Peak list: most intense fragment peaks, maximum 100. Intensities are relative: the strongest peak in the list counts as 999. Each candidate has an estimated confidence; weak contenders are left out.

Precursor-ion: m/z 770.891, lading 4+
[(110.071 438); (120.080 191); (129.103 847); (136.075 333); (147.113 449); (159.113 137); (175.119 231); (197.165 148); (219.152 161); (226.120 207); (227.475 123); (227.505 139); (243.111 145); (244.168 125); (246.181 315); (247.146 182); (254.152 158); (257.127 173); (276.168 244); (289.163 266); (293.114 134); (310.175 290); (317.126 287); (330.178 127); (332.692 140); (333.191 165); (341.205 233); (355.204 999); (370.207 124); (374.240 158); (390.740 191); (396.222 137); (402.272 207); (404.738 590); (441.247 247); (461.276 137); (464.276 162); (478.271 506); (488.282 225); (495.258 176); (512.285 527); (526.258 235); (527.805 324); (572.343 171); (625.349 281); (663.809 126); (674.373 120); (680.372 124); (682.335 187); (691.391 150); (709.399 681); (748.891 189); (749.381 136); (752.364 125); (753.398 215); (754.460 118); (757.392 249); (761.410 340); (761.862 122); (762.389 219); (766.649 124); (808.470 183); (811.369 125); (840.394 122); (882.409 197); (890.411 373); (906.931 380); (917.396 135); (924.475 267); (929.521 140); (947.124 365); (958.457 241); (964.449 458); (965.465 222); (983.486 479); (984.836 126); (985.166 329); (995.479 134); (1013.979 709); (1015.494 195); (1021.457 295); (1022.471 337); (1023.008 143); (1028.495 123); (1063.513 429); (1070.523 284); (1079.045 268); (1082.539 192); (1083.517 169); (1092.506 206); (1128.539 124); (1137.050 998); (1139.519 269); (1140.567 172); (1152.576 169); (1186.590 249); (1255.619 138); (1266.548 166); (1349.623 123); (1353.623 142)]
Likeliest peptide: KLGATTHVFVVDC[Carbamidomethyl]SNREEIYSSVNQVK, very high
Formula: C133H214N38O44S
Matched intensity: 49%
Bonds covered: 14 of 26
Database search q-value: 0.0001
From protein: 17beta-estradiol 17-dehydrogenase (HSD17B13, Q29RS1)
Organism: Bos taurus
Order not shown by the fragments: K1-L2, G3-T6, C13-I19, S21-V23
Marked peaks: 110.07 is imm(H), 120.08 is imm(F), 129.10 is y1-H2O, 136.08 is imm(Y), 147.11 is y1, 219.15 is internal VF-CO, 243.11 is internal NQ, 246.18 is y2, 247.15 is internal VF, 355.20 is b7++, 374.24 is y3, 396.22 is b8-NH3++, 404.74 is b8++, 441.25 is internal VNQV, 478.27 is b9++, 488.28 is y4, 527.81 is b10++, 572.34 is b6, 691.39 is b7-H2O, 709.40 is b7, 749.38 is b14-H2O++, 761.41 is y7, 808.47 is b8, 906.93 is y15++, 924.48 is y8, 947.12 is y25+++, 964.45 is y16++, 1013.98 is y17++, 1063.51 is y18++, 1070.52 is b19-NH3++, 1079.05 is b19++, 1128.54 is y19-NH3++, 1137.05 is y19++, 1186.59 is y20++

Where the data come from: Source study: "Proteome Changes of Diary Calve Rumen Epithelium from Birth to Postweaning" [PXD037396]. The origin of the sample is Bos taurus. Sample details: strain: Holstein; material: rumen epithelium. The sample was digested using trypsin. Setup: Q Exactive HF, HCD.